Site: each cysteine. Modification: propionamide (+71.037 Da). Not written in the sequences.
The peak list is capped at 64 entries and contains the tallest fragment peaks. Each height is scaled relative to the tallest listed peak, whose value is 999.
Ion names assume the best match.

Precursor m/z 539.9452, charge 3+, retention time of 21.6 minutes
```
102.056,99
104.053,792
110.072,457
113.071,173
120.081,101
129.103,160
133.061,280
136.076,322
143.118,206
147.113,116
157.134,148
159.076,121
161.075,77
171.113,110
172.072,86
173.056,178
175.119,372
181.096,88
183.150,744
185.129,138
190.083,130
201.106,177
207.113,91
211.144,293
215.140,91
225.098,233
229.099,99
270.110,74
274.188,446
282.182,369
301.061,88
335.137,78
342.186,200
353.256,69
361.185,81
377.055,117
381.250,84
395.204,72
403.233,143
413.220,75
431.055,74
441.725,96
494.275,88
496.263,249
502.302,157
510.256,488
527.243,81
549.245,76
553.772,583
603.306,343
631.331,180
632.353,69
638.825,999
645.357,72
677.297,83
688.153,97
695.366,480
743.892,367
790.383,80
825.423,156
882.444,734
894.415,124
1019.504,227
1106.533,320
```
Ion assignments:
ion	m/z
y1	175.12
y2	274.19
y3	403.23
y4	502.30
y7	825.42
y8	882.44
y8++	441.73
y9	1019.50
y9++	510.26
y10	1106.53
y10++	553.77
y11++	603.31
y12++	638.83
y13++	695.37
y14++	743.89
y14+++	496.26
b2	229.10
b3	342.19
b4	413.22
b5-H2O	494.28
a2	201.11
internal AV-CO	143.12
internal IA-CO	157.13
internal AV	171.11
internal PI-CO	183.15
internal IA	185.13
internal PI	211.14
internal SH	225.10
internal PIA	282.18
internal PIAV	381.25
internal AVSH	395.20
imm(E)	102.06
imm(M)	104.05
imm(H)	110.07
Suggested sequence: MPIAVSHGEGHVEVR
Confidence: secure
PTMs: none | Monoisotopic mass: 1616.8093 Da | Backbone bonds with an ion: 12 of 14 | Observed mass: 1616.814 Da | Order taken from the database: E9-H11

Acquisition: enzyme=trypsin. Data were collected on Q Exactive.